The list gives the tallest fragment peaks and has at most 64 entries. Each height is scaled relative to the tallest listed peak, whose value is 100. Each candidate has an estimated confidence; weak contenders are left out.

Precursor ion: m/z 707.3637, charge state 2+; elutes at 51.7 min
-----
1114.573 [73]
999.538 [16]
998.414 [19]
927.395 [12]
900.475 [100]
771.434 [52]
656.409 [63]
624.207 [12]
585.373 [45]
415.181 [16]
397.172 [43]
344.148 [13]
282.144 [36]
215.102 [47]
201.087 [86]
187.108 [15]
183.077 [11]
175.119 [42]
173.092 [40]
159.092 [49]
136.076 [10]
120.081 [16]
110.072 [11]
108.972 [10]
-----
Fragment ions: 175.119 -> y1 +R, 585.373 -> y5, 656.409 -> y6 +A, 771.434 -> y7 +D, 900.475 -> y8 +E, 999.538 -> y9 +V, 1114.573 -> y10 +D, 201.087 -> b2 +EA, 415.181 -> b4 +VD, 183.077 -> b2-18, 282.144 -> b3-18, 397.172 -> b4-18, 173.092 -> a2, 187.108 -> internal-VD-28, 215.102 -> internal-VD
Peptide call: EAVDVEDAPTVIR [secure, 99%]
Mods: none; Explained intensity: 82%; Backbone bonds with an ion: 8 of 12; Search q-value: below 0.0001; Order not shown by the fragments: E1-A2, P9-I12

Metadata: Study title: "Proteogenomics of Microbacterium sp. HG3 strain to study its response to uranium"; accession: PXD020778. Biological source: Microbacterium sp. Cleavage enzyme: trypsin. Recorded on Q Exactive HF.